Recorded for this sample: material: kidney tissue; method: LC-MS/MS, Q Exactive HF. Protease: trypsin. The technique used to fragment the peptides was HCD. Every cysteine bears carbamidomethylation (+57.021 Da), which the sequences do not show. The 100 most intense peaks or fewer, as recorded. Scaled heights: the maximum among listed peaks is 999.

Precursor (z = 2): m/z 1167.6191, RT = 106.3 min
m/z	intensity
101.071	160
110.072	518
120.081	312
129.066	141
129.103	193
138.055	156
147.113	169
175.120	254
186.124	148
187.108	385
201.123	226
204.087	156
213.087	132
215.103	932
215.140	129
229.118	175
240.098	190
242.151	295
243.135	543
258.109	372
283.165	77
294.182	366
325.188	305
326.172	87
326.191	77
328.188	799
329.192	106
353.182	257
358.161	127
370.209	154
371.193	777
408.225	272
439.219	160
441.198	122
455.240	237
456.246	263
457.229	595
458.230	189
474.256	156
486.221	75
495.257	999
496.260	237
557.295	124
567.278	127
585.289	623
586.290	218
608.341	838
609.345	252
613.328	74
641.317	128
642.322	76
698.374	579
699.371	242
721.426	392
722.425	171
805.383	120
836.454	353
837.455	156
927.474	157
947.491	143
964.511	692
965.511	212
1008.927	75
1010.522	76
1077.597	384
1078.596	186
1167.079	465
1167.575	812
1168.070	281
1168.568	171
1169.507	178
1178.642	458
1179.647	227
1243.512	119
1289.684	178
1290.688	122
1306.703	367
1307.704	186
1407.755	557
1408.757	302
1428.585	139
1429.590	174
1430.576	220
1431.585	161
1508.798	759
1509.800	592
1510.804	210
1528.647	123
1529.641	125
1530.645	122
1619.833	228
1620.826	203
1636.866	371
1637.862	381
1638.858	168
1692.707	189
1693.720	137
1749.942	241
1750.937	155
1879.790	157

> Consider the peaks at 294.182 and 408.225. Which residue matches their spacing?
That is a gap of 114.043, so it matches asparagine (N) (residue mass 114.043).

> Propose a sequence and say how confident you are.
* DVIEQLQTTQTIQDILSNFK (prob. 99%)

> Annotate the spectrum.
495.26 (y4); 215.10 (b2); 608.34 (y5); 328.19 (b3); 371.19 (int IEQ); 1508.80 (y13); 964.51 (y8); 585.29 (b5); 457.23 (b4); 1509.80 (y13 isotope); 698.37 (b6); 1407.76 (y12); 243.14 (int IE); 1178.64 (y10); 721.43 (y6); 187.11 (a2); 1077.60 (y9); 1637.86 (y14 isotope); 258.11 (int EQ); 1636.87 (y14); 1306.70 (y11); 294.18 (y2); 836.45 (y7); 120.08 (F immonium); 1408.76 (y12 isotope); 242.15 (int QL); 408.23 (y3); 353.18 (int IEQ-H2O); 609.35 (y5 isotope); 1749.94 (y15); 496.26 (y4 isotope); 1619.83 (y14-NH3); 1179.65 (y10 isotope); 201.12 (int LS); 586.29 (b5 isotope); 965.51 (y8 isotope); 1510.80 (y13 2nd isotope); 1620.83 (y14-NH3 isotope); 129.10 (y1-H2O); 240.10 (int EQ-H2O); 458.23 (b4 isotope); 1078.60 (y9 isotope); 1307.70 (y11 isotope); 1289.68 (y11-NH3); 229.12 (int DI); 722.43 (y6 isotope); 147.11 (y1); 1638.86 (y14 2nd isotope); 439.22 (b4-H2O); 101.07 (Q immonium); 927.47 (b8); 837.46 (y7 isotope); 1750.94 (y15 isotope); 370.21 (int QLQ); 947.49 (y8-NH3); 215.14 (int TI); 567.28 (b5-H2O); 557.30 (a5); 1290.69 (y11-NH3 isotope); 329.19 (b3 isotope); 1010.52 (b9-H2O)

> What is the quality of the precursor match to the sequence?
The m/z calculates to 1167.6130, so the error is +5.2 ppm.